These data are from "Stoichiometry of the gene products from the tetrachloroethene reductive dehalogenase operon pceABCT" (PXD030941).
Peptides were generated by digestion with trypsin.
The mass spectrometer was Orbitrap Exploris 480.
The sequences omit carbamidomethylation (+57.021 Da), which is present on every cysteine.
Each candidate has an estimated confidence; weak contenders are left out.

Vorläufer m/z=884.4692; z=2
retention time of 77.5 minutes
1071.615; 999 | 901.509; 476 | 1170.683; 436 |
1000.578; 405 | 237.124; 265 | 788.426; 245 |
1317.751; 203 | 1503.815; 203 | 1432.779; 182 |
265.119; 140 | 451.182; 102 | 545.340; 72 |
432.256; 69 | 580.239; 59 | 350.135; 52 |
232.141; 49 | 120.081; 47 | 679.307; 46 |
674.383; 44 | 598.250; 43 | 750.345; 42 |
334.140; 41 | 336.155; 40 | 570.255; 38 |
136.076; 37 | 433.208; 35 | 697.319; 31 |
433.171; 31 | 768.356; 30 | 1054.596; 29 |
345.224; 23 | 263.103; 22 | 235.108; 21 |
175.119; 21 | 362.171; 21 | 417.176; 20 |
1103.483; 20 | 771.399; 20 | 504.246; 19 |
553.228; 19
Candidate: TYADFVAVLNELSIGR 99%
Bonds covered: 14 of 15
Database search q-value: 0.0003
Order taken from the database: T1-Y2
Marked peaks: y1 +R 175.119, y2 +G 232.141, y3 +I 345.224, y4 +S 432.256, y5 +L 545.340, y6 +E 674.383, y7 +N 788.426, y8 +L 901.509, y9 +V 1000.578, y10 +A 1071.615, y11 +V 1170.683, y12 +F 1317.751, y13 +D 1432.779, y14 +A 1503.815, b2 +TY 265.119, b3 +A 336.155, b4 +D 451.182, b5 +F 598.250, b6 +V 697.319, b7 +A 768.356, y7-NH3 771.399, y10-NH3 1054.596, b4-H2O 433.171, b5-H2O 580.239, b6-H2O 679.307, b7-H2O 750.345, a2 237.124, a5 570.255, YA internal 235.108, DF internal 263.103, ADF internal 334.140, YAD internal 350.135, DFV internal 362.171, ADFV internal 433.208, imm F 120.081, imm Y 136.076